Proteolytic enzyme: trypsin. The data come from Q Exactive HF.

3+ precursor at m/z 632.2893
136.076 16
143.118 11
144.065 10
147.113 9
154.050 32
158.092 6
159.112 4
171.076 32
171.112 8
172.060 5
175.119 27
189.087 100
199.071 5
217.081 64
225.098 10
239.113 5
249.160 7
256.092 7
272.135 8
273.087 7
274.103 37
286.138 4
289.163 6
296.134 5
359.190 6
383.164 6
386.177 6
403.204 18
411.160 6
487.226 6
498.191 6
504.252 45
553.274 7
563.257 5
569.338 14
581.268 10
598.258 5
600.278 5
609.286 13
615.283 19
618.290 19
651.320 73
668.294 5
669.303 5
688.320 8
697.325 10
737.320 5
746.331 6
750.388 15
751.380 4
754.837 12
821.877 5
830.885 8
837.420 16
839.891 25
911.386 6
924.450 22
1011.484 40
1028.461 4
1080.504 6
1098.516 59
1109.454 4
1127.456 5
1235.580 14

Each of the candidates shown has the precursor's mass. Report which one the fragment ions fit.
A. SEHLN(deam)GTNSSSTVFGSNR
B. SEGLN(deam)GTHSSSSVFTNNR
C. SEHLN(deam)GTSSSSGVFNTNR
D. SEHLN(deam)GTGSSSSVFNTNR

Final answer: B, SEGLN(deam)GTHSSSSVFTNNR.

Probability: 98%
Peak assignments: {"y1": 175.119, "y2": 289.163, "y3": 403.204, "y4": 504.252, "y5": 651.320, "y6": 750.388, "y7": 837.420, "y8": 924.450, "y9": 1011.484, "y10": 1098.516, "y11": 1235.580, "y11^2": 618.290, "y13^2": 697.325, "y14^2": 754.837, "y16^2": 839.891, "b2": 217.081, "b3": 274.103, "y1-NH3": 158.092, "y2-NH3": 272.135, "y3-NH3": 386.177, "y4-NH3": 487.226, "y10-H2O": 1080.504, "y11-H2O^2": 609.286, "y13-H2O^2": 688.320, "y14-NH3^2": 746.331, "y16-H2O^2": 830.885, "b2-H2O": 199.071, "b3-H2O": 256.092, "b12-H2O": 1127.456, "a2": 189.087, "internal GL-CO": 143.118, "internal GL": 171.112, "internal HS": 225.098, "internal TH": 239.113, "internal GLN(deam)": 286.138, "internal GTH": 296.134, "internal GTHS": 383.164, "internal N(deam)GTH": 411.160}